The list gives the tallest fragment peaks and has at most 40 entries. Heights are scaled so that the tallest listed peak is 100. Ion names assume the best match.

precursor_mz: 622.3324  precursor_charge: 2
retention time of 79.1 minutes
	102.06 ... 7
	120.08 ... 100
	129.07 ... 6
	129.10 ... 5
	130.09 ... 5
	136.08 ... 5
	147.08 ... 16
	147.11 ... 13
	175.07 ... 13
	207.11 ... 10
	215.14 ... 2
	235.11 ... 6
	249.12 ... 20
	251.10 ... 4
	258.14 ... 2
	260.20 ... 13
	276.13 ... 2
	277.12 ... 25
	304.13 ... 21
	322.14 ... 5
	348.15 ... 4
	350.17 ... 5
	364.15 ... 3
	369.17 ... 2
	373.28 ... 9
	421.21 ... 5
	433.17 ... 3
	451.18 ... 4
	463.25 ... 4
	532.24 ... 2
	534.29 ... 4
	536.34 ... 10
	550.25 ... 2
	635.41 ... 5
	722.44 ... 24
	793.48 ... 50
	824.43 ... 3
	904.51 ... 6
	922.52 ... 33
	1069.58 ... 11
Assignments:
m/z 102.06: immonium E
m/z 120.08: immonium F
m/z 129.10: y_1-H2O
m/z 130.09: y_1-NH3
m/z 136.08: immonium Y
m/z 147.08: a_2
m/z 147.11: y_1
m/z 175.07: b_2
m/z 207.11: internal SF-CO
m/z 235.11: internal SF
m/z 249.12: internal FE-CO
m/z 258.14: internal ASV
m/z 260.20: y_2
m/z 277.12: internal FE
m/z 304.13: b_3-H2O
m/z 322.14: b_3
m/z 348.15: internal FEA
m/z 350.17: internal SVY
m/z 364.15: internal SFE
m/z 373.28: y_3
m/z 421.21: internal ASVY
m/z 433.17: b_4-H2O
m/z 451.18: b_4
m/z 463.25: internal SVYI
m/z 536.34: y_4
m/z 635.41: y_5
m/z 722.44: y_6
m/z 793.48: y_7
m/z 904.51: y_8-H2O
m/z 922.52: y_8
m/z 1069.58: y_9
ID: SSFEASVYILK - 99%
PTMs: none
Mass error: +0.5 ppm
Cleavage: one end was not made by the enzyme

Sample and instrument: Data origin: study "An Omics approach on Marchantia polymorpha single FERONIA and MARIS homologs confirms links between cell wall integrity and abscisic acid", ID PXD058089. The sample originates from Marchantia polymorpha. Conditions of this sample: run type: fraction series; material: thallus with rhizoids; pooled conditions: Tak-1, Tak-2, Mpfer-1, Mpmri-1; extract: strong cation exchange fractionation; fraction: SCX fraction 6. Digested with trypsin. The peptide ions were fragmented by HCD; the mass spectrometer was Q Exactive Plus.